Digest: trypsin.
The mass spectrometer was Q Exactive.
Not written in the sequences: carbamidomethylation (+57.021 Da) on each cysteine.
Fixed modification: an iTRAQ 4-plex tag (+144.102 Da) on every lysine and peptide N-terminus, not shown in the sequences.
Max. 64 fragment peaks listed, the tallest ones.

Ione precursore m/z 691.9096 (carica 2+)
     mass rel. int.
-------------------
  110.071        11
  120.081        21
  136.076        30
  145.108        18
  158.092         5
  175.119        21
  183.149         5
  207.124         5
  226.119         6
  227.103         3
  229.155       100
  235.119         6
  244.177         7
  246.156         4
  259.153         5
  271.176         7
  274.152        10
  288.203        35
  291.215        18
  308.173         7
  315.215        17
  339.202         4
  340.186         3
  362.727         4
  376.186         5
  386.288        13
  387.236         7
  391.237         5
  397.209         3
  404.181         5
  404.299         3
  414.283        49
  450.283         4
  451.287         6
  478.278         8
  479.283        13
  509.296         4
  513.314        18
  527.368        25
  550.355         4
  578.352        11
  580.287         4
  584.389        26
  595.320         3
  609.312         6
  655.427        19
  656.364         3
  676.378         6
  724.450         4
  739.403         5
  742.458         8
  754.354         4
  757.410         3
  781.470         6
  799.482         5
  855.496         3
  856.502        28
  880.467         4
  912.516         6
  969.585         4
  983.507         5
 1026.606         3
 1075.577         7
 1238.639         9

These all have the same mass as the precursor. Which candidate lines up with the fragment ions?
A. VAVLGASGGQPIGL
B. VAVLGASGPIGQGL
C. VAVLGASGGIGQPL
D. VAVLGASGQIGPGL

Selected: C, VAVLGASGGIGQPL. Ion matches (b and y): 9 for A, 8 for B, 12 for C and 8 for D.

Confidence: confident, 99%
Assigned peaks:
m/z 145.108: whole tag
m/z 226.119: int. QP
m/z 229.155: y(2)
m/z 244.177: b(1)
m/z 315.215: b(2)
m/z 339.202: y(3)-H2O
m/z 340.186: y(3)-NH3
m/z 386.288: a(3)
m/z 397.209: y(4)-NH3
m/z 414.283: b(3)
m/z 527.368: b(4)
m/z 584.389: b(5)
m/z 655.427: b(6)
m/z 724.450: b(7)-H2O
m/z 742.458: b(7)
m/z 781.470: b(8)-H2O
m/z 799.482: b(8)
m/z 856.502: b(9)
m/z 969.585: b(10)
m/z 1026.606: b(11)